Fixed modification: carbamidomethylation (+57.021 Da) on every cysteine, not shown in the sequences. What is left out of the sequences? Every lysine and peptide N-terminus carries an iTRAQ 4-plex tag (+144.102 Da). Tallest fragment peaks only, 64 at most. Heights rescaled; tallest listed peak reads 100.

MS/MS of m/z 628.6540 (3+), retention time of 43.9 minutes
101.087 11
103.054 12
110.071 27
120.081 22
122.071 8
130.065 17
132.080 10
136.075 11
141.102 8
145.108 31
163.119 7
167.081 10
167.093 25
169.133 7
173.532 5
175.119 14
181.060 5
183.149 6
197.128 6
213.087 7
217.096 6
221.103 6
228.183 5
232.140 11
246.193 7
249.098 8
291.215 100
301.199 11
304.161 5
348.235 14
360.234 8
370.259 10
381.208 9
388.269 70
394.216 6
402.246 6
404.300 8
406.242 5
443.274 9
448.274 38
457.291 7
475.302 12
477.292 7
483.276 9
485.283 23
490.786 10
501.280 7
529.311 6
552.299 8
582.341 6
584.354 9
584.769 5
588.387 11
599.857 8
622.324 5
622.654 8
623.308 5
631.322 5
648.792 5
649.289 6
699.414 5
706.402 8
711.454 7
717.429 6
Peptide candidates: {"MLYYGEEHELSPK": "99%"}
Mods: only the fixed ones | Bond coverage: 6 of 12 | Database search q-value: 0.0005 | Source protein: Laminin subunit alpha-4 (LAMA4, Q16363) | Location: 402-414 | Species: Homo sapiens
Labelled peaks:
101.087 11 ?
103.054 12 ?
110.071 27 imm(H)
120.081 22 ?
122.071 8 ?
130.065 17 ?
132.080 10 ?
136.075 11 imm(Y)
141.102 8 ?
145.108 31 tag ion
163.119 7 ?
167.081 10 ?
167.093 25 ?
169.133 7 ?
173.532 5 ?
175.119 14 ?
181.060 5 ?
183.149 6 ?
197.128 6 ?
213.087 7 ?
217.096 6 ?
221.103 6 ?
228.183 5 ?
232.140 11 ?
246.193 7 ?
249.098 8 ?
291.215 100 y1
301.199 11 ?
304.161 5 ?
348.235 14 ?
360.234 8 ?
370.259 10 y2-H2O
381.208 9 ?
388.269 70 y2
394.216 6 ?
402.246 6 ?
404.300 8 ?
406.242 5 ?
443.274 9 ?
448.274 38 ?
457.291 7 y3-H2O
475.302 12 y3
477.292 7 ?
483.276 9 ?
485.283 23 ?
490.786 10 ?
501.280 7 ?
529.311 6 ?
552.299 8 b3
582.341 6 ?
584.354 9 ?
584.769 5 ?
588.387 11 y4
599.857 8 ?
622.324 5 ?
622.654 8 parent-H2O+++
623.308 5 ?
631.322 5 ?
648.792 5 b9++
649.289 6 b9++ 13C
699.414 5 y5-H2O
706.402 8 ?
711.454 7 ?
717.429 6 y5

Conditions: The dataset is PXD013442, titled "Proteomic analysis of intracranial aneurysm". The sample was obtained from Homo sapiens. Experimental condition: material: brain vessel tissue; groups in itraq mix: control and three intracranial aneurysm subgroups (pooled). Digestion of the proteins employed trypsin. Fragmentation: HCD; instrument: LTQ Orbitrap.